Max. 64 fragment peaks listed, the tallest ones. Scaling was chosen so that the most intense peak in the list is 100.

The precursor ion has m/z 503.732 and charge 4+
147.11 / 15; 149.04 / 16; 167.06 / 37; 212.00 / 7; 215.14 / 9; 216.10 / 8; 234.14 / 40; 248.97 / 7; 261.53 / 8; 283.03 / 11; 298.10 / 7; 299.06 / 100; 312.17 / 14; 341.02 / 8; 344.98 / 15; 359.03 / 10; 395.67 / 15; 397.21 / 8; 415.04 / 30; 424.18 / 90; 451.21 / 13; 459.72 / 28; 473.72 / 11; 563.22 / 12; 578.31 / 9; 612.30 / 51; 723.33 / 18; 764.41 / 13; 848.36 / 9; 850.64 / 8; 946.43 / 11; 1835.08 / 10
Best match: C(cam)HAGHLNGVYYQGGTYSK
Certainty: 99%
Monoisotopic mass: 2010.9006 Da
Share of listed intensity explained: 44%
Bond coverage: 9 of 17
Protein: Fibrinogen gamma chain (FGG, P02679)
Residues: 365-382
Stretches of unproven order: C1-H2, A3-H5, L6-N7, Y10-Q12, G13-T15
Peaks accounted for: 424.18 b_8^2+, 612.30 y_6, 234.14 y_2, 723.33 y_7-NH3, 395.67 b_7^2+, 147.11 y_1, 563.22 b_5, 473.72 b_9^2+, 946.43 b_9, 216.10 internal GGT, 397.21 y_3, 298.10 b_2

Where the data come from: In terms of species, the sample is from Homo sapiens. Digestion was done with trypsin. Instrument used: Q Exactive. Fragmentation used: HCD.